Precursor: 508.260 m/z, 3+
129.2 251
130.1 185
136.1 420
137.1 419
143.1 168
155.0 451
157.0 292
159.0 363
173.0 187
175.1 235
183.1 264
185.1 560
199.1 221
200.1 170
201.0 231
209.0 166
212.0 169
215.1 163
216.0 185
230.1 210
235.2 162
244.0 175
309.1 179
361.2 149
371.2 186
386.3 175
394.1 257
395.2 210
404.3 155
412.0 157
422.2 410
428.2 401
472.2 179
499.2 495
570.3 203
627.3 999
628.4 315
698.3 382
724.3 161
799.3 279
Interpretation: PGPGLSSQTAGAAGWR(+10.01)
ID confidence: 0.99
PTMs: a heavy SILAC label on R16 | Molecular formula: C59[13C]6H101N17[15N]4O21 | Monoisotopic mass: 1521.7564 Da | Species: Homo sapiens | Observed mass: 1521.758 Da | Order not shown by the fragments: P1-G2, P3-G4, S6-Q8
Fragment annotation:
185.1 y1 +R(+10.01)
371.2 y2 +W
428.2 y3 +G
499.2 y4 +A
570.3 y5 +A
627.3 y6 +G
698.3 y7 +A
799.3 y8 +T
155.0 b2 +PG
309.1 b4 +PG
422.2 b5 +L
724.3 b8 +SSQ
404.3 b9-18^2+ or b5-18
159.0 imm W
628.4 y6 iso1

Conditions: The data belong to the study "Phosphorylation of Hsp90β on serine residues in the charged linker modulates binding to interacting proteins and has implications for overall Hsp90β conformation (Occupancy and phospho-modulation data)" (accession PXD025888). The biological material was derived from Homo sapiens. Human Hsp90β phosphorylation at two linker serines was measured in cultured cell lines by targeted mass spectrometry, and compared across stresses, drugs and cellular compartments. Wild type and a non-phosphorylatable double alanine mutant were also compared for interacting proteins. Measured on Orbitrap Fusion. Fragment tolerance: 0.5 m/z.